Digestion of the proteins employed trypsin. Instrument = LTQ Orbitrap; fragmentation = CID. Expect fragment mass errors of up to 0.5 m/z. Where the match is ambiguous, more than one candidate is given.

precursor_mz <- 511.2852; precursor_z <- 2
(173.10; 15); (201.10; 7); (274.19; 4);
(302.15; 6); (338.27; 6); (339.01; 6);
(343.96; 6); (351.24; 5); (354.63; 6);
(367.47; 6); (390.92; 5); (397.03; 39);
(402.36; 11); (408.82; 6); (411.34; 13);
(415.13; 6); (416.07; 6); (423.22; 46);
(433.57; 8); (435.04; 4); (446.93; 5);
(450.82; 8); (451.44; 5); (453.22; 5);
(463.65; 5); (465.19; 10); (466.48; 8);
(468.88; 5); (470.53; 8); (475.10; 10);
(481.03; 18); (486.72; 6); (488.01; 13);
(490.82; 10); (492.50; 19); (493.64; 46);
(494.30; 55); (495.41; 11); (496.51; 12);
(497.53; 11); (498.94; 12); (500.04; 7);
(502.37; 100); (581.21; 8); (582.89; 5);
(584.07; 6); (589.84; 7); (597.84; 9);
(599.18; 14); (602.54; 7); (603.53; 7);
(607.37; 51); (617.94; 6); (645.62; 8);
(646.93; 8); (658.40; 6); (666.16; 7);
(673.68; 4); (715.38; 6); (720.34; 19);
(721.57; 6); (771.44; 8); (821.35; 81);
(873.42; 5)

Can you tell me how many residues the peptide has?
9 residues long.

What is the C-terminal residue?
Lysine, K.

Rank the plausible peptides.
* SITLLAM(+15.99)EK (prob. 99%)

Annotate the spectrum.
[(502.37, "parent-H2O++"), (821.35, "y(7)"), (494.30, "y(4)"), (607.37, "y(5)"), (423.22, "y(3)"), (720.34, "y(6)"), (173.10, "a(2)"), (599.18, "b(6)"), (411.34, "y(7)++"), (402.36, "y(7)-H2O++"), (495.41, "y(4) isotope"), (581.21, "b(6)-H2O"), (201.10, "b(2)"), (302.15, "b(3)"), (415.13, "b(4)"), (274.19, "a(3)")]

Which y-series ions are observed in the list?
y3, y4, y5, y6 and y7.

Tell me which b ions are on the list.
b2, b3, b4 and b6.